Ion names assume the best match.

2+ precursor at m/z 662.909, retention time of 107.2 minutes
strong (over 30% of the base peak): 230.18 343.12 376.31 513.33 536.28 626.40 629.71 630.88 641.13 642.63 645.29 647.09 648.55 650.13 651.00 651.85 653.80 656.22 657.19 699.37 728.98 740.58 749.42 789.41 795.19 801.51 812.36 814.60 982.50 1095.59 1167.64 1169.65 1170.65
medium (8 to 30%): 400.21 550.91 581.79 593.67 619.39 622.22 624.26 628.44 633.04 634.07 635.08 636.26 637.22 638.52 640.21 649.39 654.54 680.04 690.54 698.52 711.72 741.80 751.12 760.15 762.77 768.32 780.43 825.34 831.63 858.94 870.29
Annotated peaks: 343.12 -> b1 | 376.31 -> y1 | 400.21 -> b2 | 513.33 -> b3 | 536.28 -> y2 | 626.40 -> b4 | 653.80 -> prec-H2O++ | 699.37 -> y3 | 789.41 -> b5 | 812.36 -> y4 | 982.50 -> y6
Proposed peptide: [TMT6plex]-IGILYC[Carbamidomethyl]K[TMT6plex] - secure, 99%
Mods: a TMT 6/10/11-plex tag on the N-terminus, carbamidomethylation on C6 and a TMT 6/10/11-plex tag on K7 | Monoisotopic mass: 1323.7990 Da | Share of listed intensity explained: 23% | Backbone bonds with an ion: 6 of 6 | From protein: Signal-induced proliferation-associated 1-like protein 2 (SIPA1L2, Q9P2F8) | Position in protein: 609-615 | Observed mass: 1323.803 Da | Order taken from the database: none

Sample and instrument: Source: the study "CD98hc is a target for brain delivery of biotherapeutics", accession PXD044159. The sample comes from Homo sapiens. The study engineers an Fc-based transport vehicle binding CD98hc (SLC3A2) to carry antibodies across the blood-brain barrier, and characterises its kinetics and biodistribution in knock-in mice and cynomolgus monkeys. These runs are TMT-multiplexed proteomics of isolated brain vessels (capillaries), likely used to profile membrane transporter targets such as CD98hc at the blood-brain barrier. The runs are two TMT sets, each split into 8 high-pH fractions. The protease used was trypsin. Instrument: Orbitrap Fusion, CID. Fragment masses are of low resolution, good to about 0.5 m/z.